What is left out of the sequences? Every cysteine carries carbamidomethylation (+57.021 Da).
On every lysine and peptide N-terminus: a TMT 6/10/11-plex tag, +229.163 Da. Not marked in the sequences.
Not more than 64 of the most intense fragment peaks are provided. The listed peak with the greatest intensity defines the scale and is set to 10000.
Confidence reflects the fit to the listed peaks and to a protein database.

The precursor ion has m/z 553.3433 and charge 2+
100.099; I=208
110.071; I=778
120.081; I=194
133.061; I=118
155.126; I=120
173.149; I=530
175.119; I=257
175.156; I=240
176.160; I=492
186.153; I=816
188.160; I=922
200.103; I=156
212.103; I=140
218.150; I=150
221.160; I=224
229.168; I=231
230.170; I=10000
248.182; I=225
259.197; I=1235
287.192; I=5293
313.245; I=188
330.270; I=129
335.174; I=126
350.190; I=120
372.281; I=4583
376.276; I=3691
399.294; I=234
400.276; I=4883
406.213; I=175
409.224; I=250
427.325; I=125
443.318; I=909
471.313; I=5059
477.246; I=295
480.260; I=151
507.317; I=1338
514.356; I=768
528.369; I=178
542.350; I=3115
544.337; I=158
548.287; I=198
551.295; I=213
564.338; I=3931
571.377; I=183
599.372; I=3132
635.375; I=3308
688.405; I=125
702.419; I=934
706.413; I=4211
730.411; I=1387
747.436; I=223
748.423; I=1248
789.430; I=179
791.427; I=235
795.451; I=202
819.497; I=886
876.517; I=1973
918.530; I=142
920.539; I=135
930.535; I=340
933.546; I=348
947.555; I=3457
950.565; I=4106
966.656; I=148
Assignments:
y1 +K: 376.276
y2 +M: 507.317
y3 +G: 564.338
y4 +A: 635.375
y5 +A: 706.413
y6 +I: 819.497
b1 +G: 287.192
b2 +I: 400.276
b3 +A: 471.313
b4 +A: 542.350
b5 +G: 599.372
b6 +M: 730.411
a1: 259.197
a2: 372.281
a3: 443.318
a4: 514.356
a5: 571.377
a6: 702.419
p-H2O++: 544.337
internal-AAG: 200.103
cleaved tag: 230.170
Suggested sequence: GIAAGMK - 0.99
Chemical formula: C43[13C]8H90N10[15N]2O12S; Monoisotopic mass: 1104.6731 Da; Matched intensity: 74%; Backbone bonds with an ion: 6 of 6

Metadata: This sample is of Homo sapiens origin. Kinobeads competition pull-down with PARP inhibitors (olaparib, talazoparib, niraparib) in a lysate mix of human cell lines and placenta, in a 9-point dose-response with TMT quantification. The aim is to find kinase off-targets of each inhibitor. Recorded for this sample: material: lysate mix of HEK293, K-562, HepG2 cells and placenta; method: kinobeads pull-down, TMT labelled. Enzyme used for proteolysis: trypsin.